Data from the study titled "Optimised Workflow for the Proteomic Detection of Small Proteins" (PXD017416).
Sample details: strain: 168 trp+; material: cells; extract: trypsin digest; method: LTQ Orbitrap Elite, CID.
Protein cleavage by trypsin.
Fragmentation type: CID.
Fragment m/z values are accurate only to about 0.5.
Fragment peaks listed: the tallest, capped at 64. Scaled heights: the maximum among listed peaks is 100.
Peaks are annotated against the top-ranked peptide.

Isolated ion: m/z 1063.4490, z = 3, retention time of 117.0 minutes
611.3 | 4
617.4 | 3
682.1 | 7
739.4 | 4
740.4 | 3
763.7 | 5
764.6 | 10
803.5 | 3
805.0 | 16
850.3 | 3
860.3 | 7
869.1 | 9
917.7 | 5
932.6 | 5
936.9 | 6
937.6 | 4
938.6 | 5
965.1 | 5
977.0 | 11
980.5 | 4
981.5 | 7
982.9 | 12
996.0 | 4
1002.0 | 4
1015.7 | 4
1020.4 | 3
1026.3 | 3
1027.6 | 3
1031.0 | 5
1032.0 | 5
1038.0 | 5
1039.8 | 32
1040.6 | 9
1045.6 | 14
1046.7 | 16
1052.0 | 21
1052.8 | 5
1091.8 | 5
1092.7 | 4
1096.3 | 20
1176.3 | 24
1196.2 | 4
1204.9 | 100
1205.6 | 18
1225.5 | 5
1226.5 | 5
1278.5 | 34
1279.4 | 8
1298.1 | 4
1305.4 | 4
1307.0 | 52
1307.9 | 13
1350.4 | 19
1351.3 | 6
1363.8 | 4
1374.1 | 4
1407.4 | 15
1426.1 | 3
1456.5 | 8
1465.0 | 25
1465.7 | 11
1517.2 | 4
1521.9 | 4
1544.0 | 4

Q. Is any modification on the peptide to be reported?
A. Yes, as follows: carbamidomethylation on C9 and carbamidomethylation on C24.

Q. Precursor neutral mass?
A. From (m/z − 1.00728) × 3 we get 3187.325 Da.

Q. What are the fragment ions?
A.
y4: 611.3
y13²⁺: 805.0
y14²⁺: 869.1
y25³⁺: 977.0
b9-H2O: 980.5
y17²⁺: 1039.8
b19-H2O²⁺: 1045.6
y18²⁺: 1096.3
y19²⁺: 1176.3
y20²⁺: 1204.9
y21²⁺: 1278.5
y22²⁺: 1307.0
y23²⁺: 1350.4
y24²⁺: 1407.4
y25²⁺: 1465.0

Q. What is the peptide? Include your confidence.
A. LFDNSGFGC(+57.02)INNLQMDHGSGSYYC(+57.02)EFR (99%)

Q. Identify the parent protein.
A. 3D-(3,5/4)-trihydroxycyclohexane-1,2-dione hydrolase (iolD, P42415), residues 517 to 543.

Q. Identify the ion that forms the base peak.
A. m/z 1204.9 is y20²⁺: the last 20 residues (GCINNLQMDHGSGSYYCEFR), charge 2+.

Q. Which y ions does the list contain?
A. y4, y13, y14, y17, y18, y19, y20, y21, y22, y23, y24 and y25.

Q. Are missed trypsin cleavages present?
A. No.